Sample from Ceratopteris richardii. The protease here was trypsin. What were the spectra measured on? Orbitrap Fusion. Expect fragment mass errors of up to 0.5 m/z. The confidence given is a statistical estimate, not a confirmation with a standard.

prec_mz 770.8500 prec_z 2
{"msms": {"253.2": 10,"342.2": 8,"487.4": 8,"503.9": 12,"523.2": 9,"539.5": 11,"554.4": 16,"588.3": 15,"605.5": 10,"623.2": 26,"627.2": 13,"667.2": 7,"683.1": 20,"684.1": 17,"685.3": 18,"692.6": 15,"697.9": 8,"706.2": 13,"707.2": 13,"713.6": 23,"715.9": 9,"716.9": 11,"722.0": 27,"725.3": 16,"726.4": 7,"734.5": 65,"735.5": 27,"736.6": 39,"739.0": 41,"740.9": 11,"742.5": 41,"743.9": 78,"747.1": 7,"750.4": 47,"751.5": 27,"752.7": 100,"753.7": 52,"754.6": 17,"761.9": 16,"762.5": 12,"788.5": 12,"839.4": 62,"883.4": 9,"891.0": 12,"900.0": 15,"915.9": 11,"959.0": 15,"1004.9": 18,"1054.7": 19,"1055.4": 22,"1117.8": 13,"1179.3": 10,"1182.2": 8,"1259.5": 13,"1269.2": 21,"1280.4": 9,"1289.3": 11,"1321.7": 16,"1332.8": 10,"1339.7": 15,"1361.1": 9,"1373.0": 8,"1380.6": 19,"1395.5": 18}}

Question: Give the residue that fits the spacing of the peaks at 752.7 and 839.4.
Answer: The match is serine (S): gap 86.7, residue mass 87.0.

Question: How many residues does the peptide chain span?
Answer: 14 amino acid residues.

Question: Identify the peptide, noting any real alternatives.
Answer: TGLSQSQSENM(ox)TNK
Reliability: 0.99

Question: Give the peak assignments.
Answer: 487.4: b5 | 623.2: y5 | 685.3: b7-NH3 | 752.7: y6 | 753.7: y6 isotope | 761.9: prec-H2O^2 | 839.4: y7 | 1054.7: y9 | 1280.4: b12

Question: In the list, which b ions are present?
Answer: b5 and b12.

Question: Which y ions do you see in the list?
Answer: y5, y6, y7 and y9.

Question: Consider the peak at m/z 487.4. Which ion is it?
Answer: What appears at m/z 487.4 is b5, namely the first 5 residues (TGLSQ), charge 1+.

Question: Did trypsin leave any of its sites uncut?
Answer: No, none.